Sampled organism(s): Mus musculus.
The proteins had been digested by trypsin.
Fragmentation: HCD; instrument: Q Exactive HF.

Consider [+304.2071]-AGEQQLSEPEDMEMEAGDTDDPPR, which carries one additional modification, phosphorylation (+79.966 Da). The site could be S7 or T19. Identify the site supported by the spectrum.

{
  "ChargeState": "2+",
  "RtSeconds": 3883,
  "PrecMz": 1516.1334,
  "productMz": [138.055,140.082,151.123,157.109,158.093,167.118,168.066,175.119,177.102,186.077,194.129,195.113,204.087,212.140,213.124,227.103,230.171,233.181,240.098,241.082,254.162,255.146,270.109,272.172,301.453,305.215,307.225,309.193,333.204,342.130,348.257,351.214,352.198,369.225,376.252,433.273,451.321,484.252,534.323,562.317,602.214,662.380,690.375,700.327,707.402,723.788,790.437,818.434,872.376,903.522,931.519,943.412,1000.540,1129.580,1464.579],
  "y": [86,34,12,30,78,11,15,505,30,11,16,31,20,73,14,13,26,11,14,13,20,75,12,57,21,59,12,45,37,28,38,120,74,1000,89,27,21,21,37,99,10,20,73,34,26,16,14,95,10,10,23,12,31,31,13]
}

What is seen for y6+ at 700.327, y8+ at 872.376 and y9+ at 943.412 fits S7 and does not fit T19. The site of modification is S7; the peptide is [+304.2071]-AGEQQLS[+79.9663]EPEDMEMEAGDTDDPPR.

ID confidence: confident
Marked peaks: y1-H2O+ = 157.109; y1-NH3+ = 158.093; internal PP-CO = 167.118; y1+ = 175.119; internal PP = 195.113; internal EP = 227.103; y2-H2O+ = 254.162; y2-NH3+ = 255.146; y2+ = 272.172; tag ion = 305.215; internal PED = 342.130; a1+ = 348.257; y3-H2O+ = 351.214; y3-NH3+ = 352.198; y3+ = 369.225; b1+ = 376.252; b2+ = 433.273; y4+ = 484.252; a3+ = 534.323; b3+ = 562.317; internal PEDME = 602.214; a4+ = 662.380; b4+ = 690.375; y6+ = 700.327; y13-NH3++ = 723.788; a5+ = 790.437; b5+ = 818.434; y8+ = 872.376; a6+ = 903.522; b6+ = 931.519; y9+ = 943.412; b7-H3PO4+ = 1000.540; b8-H3PO4+ = 1129.580